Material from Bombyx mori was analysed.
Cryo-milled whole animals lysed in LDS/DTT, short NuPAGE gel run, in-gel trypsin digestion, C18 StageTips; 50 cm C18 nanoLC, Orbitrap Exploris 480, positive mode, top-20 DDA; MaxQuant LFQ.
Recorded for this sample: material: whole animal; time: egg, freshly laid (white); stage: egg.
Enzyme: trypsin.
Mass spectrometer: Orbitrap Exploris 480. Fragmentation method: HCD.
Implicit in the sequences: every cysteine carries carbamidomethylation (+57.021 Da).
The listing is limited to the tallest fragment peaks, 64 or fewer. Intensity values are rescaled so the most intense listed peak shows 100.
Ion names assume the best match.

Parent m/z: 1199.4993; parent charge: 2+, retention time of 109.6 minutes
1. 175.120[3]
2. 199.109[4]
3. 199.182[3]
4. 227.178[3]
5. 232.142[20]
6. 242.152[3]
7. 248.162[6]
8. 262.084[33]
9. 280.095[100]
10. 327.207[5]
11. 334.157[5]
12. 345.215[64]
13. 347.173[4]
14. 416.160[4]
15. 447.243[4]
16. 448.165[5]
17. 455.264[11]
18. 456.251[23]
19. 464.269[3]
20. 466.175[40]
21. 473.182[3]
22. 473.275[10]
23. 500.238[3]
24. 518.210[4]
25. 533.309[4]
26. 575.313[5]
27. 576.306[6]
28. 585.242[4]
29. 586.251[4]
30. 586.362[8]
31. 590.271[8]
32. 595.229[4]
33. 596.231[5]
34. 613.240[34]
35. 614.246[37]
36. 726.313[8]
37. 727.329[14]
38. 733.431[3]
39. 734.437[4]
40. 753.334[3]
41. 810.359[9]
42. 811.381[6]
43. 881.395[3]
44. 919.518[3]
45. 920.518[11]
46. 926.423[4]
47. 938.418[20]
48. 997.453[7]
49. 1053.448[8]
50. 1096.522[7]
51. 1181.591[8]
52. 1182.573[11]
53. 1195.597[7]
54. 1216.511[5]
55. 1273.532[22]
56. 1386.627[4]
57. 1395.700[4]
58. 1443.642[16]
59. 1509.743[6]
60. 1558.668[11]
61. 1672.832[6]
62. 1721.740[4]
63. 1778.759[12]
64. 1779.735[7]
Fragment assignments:
| m/z | ion |
|---|---|
| 175.12 | y1 |
| 232.14 | y2 |
| 347.17 | y3 |
| 590.27 | y5 |
| 753.33 | y6 |
| 810.36 | y7 |
| 881.40 | y8 |
| 938.42 | y9 |
| 1053.45 | y10 |
| 1216.51 | y11 |
| 1273.53 | y12 |
| 1386.63 | y13 |
| 1443.64 | y14 |
| 1558.67 | y15 |
| 1721.74 | y16 |
| 1778.76 | y17 |
| 416.16 | b4 |
| 473.18 | b5 |
Putative peptide: GGWDGFGYDGLGYDGAGYGWN[Deamidated]GR [99%]
Calculated monoisotopic mass: 2396.9723 Da
Precursor error: +4.9 ppm
Matched intensity: 22%
Bond coverage: 18 of 22
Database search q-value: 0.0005
Neutral mass: 2396.984 Da